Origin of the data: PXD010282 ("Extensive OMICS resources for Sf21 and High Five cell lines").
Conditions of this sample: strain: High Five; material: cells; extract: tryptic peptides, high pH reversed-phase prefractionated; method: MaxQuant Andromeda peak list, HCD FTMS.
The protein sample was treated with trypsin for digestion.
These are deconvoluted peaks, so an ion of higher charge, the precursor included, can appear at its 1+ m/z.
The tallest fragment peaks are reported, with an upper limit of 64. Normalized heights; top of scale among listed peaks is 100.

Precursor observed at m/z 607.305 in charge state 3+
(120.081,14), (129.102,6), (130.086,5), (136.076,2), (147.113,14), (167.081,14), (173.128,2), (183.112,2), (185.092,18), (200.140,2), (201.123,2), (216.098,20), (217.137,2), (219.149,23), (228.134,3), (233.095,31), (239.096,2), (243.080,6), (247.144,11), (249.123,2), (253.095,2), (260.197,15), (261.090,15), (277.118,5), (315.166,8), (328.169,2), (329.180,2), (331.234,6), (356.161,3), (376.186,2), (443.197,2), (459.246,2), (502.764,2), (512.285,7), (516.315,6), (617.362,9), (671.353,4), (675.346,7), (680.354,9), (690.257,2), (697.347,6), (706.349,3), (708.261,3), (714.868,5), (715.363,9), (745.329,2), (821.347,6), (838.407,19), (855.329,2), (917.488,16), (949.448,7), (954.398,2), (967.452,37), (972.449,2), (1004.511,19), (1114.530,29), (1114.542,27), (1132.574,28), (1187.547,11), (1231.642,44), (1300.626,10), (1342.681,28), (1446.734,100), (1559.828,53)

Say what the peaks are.
129.10 (y1-H2O); 130.09 (y1-NH3); 136.08 (Imm-Y); 147.11 (y1); 173.13 (int IS-CO); 183.11 (int IS-H2O); 200.14 (int QV-CO); 201.12 (int IS); 216.10 (int SQ); 228.13 (int QV); 233.10 (a2); 243.08 (b2-H2O); 260.20 (y2); 261.09 (b2); 315.17 (int SQV); 329.18 (int ISQ); 331.23 (y3); 356.16 (b3-H2O); 443.20 (b4-H2O); 459.25 (y8(2+)); 502.76 (y9(2+)); 516.32 (y5); 617.36 (y6); 671.35 (y12-H2O(2+)); 680.35 (y12(2+)); 714.87 (y13-H2O(2+)); 715.36 (y13-NH3(2+)); 917.49 (y8); 1004.51 (y9); 1132.57 (y10); 1231.64 (y11); 1342.68 (y12-NH3); 1446.73 (y13); 1559.83 (y14)

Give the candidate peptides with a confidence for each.
EMISQVQSHYTGQAIK (confidence 99%)

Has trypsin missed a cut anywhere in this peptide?
No, none.

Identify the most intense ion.
Ion y13 is the peak at m/z 1446.734: the last 13 residues (SQVQSHYTGQAIK), charge 1+.

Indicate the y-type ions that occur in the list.
y1, y2, y3, y5, y6, y8, y9, y10, y11, y12, y13 and y14.

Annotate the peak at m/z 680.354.
The ion y12(2+) gives the peak at m/z 680.354; it corresponds to the last 12 residues (QVQSHYTGQAIK), charge 2+.